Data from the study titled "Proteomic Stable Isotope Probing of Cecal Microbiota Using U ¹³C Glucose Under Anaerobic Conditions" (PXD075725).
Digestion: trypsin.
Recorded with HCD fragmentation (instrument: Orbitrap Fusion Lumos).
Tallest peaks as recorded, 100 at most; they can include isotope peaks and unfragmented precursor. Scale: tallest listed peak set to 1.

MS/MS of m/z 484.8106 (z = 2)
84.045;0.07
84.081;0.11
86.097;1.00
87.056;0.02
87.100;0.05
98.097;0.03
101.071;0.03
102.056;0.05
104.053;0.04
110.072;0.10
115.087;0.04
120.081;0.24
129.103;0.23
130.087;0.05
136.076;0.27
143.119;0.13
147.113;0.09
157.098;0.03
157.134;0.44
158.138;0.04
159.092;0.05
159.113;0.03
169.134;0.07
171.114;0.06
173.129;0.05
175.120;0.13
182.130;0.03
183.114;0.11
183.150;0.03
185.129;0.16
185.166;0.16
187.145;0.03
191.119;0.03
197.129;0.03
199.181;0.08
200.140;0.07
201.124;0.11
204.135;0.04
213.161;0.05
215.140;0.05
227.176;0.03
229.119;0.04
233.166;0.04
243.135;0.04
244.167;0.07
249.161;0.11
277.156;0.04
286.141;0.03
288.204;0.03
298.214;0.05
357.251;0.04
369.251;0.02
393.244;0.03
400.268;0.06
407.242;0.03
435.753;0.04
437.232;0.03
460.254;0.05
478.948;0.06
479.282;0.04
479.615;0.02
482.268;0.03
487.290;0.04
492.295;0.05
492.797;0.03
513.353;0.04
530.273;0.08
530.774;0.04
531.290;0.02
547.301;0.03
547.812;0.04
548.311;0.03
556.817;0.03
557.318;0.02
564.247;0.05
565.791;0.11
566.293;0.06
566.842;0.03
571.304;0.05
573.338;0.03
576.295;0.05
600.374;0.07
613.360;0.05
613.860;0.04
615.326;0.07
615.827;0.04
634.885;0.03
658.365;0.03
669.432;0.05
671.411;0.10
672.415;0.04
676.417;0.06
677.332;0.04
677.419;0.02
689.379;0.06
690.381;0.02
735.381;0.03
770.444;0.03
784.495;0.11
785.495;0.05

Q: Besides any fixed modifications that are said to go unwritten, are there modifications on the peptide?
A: No modification to report.

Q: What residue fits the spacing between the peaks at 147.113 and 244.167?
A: Delta = 97.054; match: proline (P) (residue mass 97.053).

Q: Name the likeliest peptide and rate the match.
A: AILALAATPK
P(correct): 99%

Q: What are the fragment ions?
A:
84.081 → imm(K-NH3)
86.097 → imm(L/I)
87.100 → imm(L/I) iso1
129.103 → y1-H2O
130.087 → y1-NH3
147.113 → y1
157.134 → a2
158.138 → a2 iso1
185.129 → b2
244.167 → y2
298.214 → b3
369.251 → b4
487.290 → y5
600.374 → y6
671.411 → y7
672.415 → y7 iso1
784.495 → y8
785.495 → y8 iso1

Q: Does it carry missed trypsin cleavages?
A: Zero missed sites.